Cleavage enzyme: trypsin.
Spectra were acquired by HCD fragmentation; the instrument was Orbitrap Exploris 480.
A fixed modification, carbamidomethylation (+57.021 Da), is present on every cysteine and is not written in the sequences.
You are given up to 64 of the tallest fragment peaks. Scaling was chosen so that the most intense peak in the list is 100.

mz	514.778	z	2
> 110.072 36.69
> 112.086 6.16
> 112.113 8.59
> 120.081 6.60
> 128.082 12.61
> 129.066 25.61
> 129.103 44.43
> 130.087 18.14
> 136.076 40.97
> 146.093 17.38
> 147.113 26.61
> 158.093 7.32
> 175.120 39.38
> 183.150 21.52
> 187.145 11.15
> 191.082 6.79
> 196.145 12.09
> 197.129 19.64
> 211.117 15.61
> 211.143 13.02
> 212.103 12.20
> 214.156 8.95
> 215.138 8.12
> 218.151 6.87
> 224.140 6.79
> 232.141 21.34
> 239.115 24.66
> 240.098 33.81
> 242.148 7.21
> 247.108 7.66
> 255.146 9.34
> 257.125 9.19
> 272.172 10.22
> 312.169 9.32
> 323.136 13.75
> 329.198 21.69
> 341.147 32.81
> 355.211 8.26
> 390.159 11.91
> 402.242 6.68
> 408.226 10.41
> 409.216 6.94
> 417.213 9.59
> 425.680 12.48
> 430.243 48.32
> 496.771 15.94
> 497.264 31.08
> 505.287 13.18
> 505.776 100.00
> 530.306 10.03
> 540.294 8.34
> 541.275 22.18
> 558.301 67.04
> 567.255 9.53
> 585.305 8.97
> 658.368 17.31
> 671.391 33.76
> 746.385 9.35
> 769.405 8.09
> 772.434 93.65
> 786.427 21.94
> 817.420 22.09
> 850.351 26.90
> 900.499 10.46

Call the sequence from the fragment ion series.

Precursor m/z 514.778 at 2+ works out to 1027.541 Da neutral mass.

Starting from water plus a proton (19.018), the y series reads from the C-terminus:
y1 175.120: +156.102 = R
y2 272.172: +97.052 = P
y3 329.198: +57.026 = G
y4 430.243: +101.045 = T
y5 558.301: +128.058 = Q
y6 671.391: +113.090 = L/I
y7 772.434: +101.043 = T
y8 900.499: +128.065 = Q
From the last y ion to the intact peptide (MH+): 128.05 = Q

The peptide matched here is QQTLQTGPR; its mass is calculated as 1027.541 Da. Telling L from I takes more than these masses.

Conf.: firm
Peak annotations:
  112.086 Imm-R-NH3
  158.093 y_1-NH3
  175.120 y_1
  187.145 int TL-CO
  197.129 int TL-H2O
  215.138 int TL
  239.115 b_2-H2O
  240.098 b_2-NH3
  255.146 y_2-NH3
  257.125 b_2
  272.172 y_2
  312.169 y_3-NH3
  329.198 y_3
  341.147 b_3-NH3
  430.243 y_4
  505.776 p-H2O++
  540.294 y_5-H2O
  541.275 y_5-NH3
  558.301 y_5
  671.391 y_6
  772.434 y_7
  900.499 y_8